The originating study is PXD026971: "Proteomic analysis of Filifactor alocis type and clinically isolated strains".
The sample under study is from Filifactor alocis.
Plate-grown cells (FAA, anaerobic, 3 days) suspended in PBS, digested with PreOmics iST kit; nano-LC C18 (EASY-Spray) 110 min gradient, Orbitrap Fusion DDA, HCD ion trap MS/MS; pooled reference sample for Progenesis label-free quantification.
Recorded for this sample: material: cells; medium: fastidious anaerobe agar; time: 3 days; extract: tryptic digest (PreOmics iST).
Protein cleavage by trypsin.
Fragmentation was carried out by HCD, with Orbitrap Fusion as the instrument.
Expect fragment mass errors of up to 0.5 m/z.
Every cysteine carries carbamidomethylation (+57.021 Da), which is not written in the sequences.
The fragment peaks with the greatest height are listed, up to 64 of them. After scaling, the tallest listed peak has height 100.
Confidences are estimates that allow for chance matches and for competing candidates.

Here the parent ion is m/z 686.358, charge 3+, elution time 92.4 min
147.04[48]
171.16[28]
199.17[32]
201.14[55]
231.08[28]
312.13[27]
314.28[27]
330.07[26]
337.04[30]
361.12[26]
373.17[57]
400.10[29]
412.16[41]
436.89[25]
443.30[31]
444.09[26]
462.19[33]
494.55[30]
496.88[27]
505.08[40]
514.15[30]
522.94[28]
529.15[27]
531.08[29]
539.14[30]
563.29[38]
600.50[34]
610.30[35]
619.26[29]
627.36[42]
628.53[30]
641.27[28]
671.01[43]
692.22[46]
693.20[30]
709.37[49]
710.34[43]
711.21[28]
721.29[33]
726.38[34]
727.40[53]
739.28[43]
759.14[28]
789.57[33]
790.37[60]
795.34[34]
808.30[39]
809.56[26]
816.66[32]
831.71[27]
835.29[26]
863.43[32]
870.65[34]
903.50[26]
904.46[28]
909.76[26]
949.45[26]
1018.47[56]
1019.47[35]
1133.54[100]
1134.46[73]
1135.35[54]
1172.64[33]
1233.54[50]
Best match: VNEGNLVVVDDINLTEWK [0.99]
PTMs: none
Calculated monoisotopic mass: 2056.0477 Da
Bonds covered: 12 of 17
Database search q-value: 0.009
Protein match: Large ribosomal subunit protein uL4 (rplD, D6GQ71)
Measured neutral mass: 2056.052 Da
Stretches of unproven order: V1-G4, N13-L14
Assignments:
147.04[48] "y1+"
171.16[28] "?"
199.17[32] "?"
201.14[55] "?"
231.08[28] "?"
312.13[27] "?"
314.28[27] "b6++"
330.07[26] "?"
337.04[30] "?"
361.12[26] "?"
373.17[57] "?"
400.10[29] "b4+"
412.16[41] "?"
436.89[25] "?"
443.30[31] "?"
444.09[26] "?"
462.19[33] "y3+"
494.55[30] "?"
496.88[27] "?"
505.08[40] "?"
514.15[30] "b5+"
522.94[28] "?"
529.15[27] "?"
531.08[29] "?"
539.14[30] "?"
563.29[38] "y4+"
600.50[34] "?"
610.30[35] "b6-NH3+"
619.26[29] "?"
627.36[42] "b6+"
628.53[30] "?"
641.27[28] "?"
671.01[43] "?"
692.22[46] "?"
693.20[30] "?"
709.37[49] "b7-NH3+"
710.34[43] "?"
711.21[28] "?"
721.29[33] "?"
726.38[34] "b7+"
727.40[53] "?"
739.28[43] "?"
759.14[28] "?"
789.57[33] "b15-H2O++"
790.37[60] "y6+"
795.34[34] "?"
808.30[39] "?"
809.56[26] "?"
816.66[32] "?"
831.71[27] "?"
835.29[26] "?"
863.43[32] "b16++"
870.65[34] "?"
903.50[26] "y7+"
904.46[28] "?"
909.76[26] "?"
949.45[26] "?"
1018.47[56] "y8+"
1019.47[35] "y8+ M+1"
1133.54[100] "y9+"
1134.46[73] "y9+ M+1"
1135.35[54] "?"
1172.64[33] "?"
1233.54[50] "?"